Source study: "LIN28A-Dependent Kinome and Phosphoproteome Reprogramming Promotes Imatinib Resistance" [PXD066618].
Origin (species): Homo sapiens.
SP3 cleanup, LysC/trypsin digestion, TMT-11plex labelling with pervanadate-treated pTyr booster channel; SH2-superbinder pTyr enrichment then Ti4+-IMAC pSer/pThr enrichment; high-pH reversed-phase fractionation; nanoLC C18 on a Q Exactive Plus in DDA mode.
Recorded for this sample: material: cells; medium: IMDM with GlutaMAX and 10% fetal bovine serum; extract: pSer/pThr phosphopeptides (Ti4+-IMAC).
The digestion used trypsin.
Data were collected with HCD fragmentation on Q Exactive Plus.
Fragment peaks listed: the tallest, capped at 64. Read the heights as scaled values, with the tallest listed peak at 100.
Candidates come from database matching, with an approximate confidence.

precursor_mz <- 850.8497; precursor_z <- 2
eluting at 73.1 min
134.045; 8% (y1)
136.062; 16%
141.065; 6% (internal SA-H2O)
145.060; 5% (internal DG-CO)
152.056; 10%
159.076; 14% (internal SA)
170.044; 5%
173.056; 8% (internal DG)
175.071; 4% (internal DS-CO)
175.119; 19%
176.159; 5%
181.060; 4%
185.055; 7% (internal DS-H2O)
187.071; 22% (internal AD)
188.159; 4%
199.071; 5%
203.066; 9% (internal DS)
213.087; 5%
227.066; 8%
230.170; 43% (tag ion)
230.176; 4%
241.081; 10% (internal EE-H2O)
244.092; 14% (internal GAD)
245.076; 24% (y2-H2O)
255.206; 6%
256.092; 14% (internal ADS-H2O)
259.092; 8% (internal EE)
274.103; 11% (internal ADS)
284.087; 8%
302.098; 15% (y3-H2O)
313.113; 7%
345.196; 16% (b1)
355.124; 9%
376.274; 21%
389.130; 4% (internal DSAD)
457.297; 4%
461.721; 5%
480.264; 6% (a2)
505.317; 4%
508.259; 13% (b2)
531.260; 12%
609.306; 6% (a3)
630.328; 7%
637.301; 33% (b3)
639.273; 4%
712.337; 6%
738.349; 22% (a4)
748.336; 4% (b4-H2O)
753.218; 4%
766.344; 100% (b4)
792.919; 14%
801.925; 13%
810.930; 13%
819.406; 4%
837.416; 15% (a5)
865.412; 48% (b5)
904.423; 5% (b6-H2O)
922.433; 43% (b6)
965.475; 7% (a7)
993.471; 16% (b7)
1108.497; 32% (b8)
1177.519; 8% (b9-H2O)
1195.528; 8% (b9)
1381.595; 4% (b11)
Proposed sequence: [+229.1629]-DYEEVGADSADGED
Reliability: very high, 99%
Modified residues: a TMT 6/10/11-plex tag on the N-terminus
Formula: C66[13C]4H102N15[15N]O33
Calculated monoisotopic mass: 1699.6900 Da
Mass error: -3.0 ppm
Share of listed intensity explained: 73%
Bonds covered: 11 of 13
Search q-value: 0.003
Protein: Tubulin alpha-1C chain (TUBA1C, Q9BQE3)
Position in protein: 431-444
Measured neutral mass: 1699.685 Da
Cleavage: one end was not made by the enzyme
Residues whose order the peaks leave open: A10-D11, G12-E13